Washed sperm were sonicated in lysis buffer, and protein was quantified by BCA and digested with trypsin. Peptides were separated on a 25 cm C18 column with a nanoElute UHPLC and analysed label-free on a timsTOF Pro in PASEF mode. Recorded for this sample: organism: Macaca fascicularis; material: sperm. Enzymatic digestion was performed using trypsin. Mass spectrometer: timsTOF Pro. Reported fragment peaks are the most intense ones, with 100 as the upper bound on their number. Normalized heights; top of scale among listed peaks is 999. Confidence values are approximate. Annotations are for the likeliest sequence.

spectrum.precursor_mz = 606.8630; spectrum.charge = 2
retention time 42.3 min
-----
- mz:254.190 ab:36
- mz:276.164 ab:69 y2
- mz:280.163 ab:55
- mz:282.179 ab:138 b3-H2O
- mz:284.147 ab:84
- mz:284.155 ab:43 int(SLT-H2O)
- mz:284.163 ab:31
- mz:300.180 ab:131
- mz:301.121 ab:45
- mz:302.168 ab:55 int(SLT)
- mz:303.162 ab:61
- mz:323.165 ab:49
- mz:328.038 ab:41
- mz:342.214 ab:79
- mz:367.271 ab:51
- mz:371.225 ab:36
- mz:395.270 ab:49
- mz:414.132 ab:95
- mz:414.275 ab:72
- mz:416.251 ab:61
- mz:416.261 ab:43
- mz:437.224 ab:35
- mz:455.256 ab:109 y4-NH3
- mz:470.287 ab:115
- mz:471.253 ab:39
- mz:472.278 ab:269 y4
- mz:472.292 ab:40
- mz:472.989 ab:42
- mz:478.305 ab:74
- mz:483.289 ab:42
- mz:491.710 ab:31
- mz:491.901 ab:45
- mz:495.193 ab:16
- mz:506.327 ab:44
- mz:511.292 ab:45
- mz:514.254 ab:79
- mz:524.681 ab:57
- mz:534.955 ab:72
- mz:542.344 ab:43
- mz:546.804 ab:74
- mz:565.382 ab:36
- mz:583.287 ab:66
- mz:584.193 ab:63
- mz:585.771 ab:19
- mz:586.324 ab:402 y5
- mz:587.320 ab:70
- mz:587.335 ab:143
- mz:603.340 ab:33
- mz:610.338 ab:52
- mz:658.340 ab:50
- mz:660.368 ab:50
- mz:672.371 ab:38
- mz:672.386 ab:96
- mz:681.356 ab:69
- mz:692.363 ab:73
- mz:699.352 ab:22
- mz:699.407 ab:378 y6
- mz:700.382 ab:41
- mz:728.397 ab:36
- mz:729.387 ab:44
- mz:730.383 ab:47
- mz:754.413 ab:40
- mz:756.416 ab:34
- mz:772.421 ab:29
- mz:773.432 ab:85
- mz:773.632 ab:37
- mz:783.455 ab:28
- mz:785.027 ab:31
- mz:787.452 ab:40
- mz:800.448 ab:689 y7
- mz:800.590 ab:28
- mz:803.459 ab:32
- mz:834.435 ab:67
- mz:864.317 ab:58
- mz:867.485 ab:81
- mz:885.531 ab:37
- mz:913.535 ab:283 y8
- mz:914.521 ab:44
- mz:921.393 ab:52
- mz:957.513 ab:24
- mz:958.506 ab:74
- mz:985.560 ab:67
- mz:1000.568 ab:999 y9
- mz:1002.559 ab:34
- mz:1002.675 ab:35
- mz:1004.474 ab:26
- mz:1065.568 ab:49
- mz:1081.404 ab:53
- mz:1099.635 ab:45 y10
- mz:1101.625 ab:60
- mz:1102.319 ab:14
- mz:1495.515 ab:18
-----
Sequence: LVSLTLNPVTR
ID confidence: 0.99
Modified residues: none
Elemental formula: C54H97N15O16
Calculated monoisotopic mass: 1211.7238 Da
Explained intensity: 46%
Bond coverage: 8 of 10
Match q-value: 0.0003
Measured neutral mass: 1211.711 Da
Stretches of unproven order: P8-V9, T10-R11